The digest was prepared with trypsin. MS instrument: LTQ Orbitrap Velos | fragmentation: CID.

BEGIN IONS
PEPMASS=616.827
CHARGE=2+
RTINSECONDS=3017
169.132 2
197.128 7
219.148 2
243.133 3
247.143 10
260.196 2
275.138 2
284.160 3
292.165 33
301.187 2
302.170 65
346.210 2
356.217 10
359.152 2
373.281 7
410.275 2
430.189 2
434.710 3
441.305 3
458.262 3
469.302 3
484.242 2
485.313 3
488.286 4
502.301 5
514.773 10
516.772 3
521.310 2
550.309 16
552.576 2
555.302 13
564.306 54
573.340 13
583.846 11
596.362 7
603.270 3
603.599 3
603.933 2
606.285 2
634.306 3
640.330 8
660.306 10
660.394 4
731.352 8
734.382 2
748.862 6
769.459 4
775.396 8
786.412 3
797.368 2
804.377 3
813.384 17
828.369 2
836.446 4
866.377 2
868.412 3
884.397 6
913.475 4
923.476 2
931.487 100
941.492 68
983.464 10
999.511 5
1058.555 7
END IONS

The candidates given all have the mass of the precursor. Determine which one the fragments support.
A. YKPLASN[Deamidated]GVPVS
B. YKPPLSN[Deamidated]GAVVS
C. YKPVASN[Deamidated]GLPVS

Candidate A, YKPLASN[Deamidated]GVPVS.

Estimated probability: 0.98
Labelled peaks: 169.132 = int. VP-CO, 197.128 = int. VP, 275.138 = b2-NH3, 284.160 = y3-H2O, 292.165 = b2, 302.170 = y3, 359.152 = int. SN[Deamidated]GV, 410.275 = int. KPLA, 458.262 = y5, 484.242 = int. PLASN[Deamidated], 502.301 = b4, 514.773 = b10 2+, 555.302 = b11-H2O 2+, 564.306 = b11 2+, 573.340 = b5, 731.352 = y8, 775.396 = b7, 913.475 = b9-H2O, 923.476 = y10-H2O, 931.487 = b9, 941.492 = y10